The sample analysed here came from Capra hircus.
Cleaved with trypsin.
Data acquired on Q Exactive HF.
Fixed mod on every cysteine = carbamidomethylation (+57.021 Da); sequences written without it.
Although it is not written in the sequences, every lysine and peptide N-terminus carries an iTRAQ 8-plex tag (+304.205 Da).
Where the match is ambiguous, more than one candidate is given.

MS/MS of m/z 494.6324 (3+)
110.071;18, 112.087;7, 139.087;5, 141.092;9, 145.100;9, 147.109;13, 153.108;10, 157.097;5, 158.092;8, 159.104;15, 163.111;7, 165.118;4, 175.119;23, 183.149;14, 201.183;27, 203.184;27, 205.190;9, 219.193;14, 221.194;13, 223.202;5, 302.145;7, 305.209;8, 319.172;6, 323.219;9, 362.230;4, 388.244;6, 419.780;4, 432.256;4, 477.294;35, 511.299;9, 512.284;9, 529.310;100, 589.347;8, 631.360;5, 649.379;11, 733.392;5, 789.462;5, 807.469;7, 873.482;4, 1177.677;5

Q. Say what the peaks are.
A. 175.119 = y1, 319.172 = y3, 432.256 = y4, 529.310 = y5, 419.780 = b2++, 477.294 = b3++, 158.092 = y1-NH3, 302.145 = y3-NH3, 511.299 = y5-H2O, 512.284 = y5-NH3, 112.087 = imm. R-NH3

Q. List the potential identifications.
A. {"TKDPIGSR": "99%"}

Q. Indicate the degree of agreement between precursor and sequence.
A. Referenced to the computed m/z of 494.6347, the error is -4.7 ppm.

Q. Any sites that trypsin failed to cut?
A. 1, located after K2.